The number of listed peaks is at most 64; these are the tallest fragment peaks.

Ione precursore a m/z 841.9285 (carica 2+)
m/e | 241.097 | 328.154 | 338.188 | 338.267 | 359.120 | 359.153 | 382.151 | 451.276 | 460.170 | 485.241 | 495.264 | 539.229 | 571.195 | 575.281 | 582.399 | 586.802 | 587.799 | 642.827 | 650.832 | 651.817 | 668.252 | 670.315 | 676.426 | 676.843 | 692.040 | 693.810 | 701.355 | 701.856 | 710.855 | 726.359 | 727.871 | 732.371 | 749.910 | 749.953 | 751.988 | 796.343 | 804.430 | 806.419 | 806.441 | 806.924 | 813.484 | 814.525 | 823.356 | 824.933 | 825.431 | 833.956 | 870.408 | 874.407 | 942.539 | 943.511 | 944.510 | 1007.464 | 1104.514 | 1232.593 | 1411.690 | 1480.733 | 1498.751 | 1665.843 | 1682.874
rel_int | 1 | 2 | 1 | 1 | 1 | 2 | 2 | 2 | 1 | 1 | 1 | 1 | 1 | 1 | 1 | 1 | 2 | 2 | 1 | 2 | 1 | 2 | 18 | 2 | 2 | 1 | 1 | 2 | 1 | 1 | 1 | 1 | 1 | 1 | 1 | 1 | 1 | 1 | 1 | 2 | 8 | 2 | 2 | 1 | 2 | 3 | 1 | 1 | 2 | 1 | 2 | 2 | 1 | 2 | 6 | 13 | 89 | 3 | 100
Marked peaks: 338.188 y2 +YR; 451.276 y3 +I; 676.426 y5 +PK; 813.484 y6 +H; 942.539 y7 +E; 650.832 y10^2 +END; 701.355 y11^2 +T; 1498.751 y12 +P; 806.419 y13^2 +L; 870.408 b8; 1007.464 b9 +H; 1104.514 b10 +P; 1232.593 b11 +K; 1480.733 y12-H2O; 1682.874 p; 328.154 PTE internal; 806.924 y13^2 iso1
Peptide candidates: {"ALPTENDEHPKIYR": 0.99}
Chemical formula: C74H115N21O24; Intensity explained: 79%; Bond coverage: 10 of 13; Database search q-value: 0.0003; Stretches of unproven order: E5-D7, Y13-R14

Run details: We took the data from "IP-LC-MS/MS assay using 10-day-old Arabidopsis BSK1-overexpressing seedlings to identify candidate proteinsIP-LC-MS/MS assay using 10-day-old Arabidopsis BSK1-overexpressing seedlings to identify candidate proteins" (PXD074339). The sample under study is from Arabidopsis thaliana. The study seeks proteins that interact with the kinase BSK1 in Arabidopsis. Experimental condition: material: seedlings; time: 10 days; extract: anti-GFP immunoprecipitation. Enzyme: trypsin. The instrument in this experiment was timsTOF Pro; ions were fragmented by CID.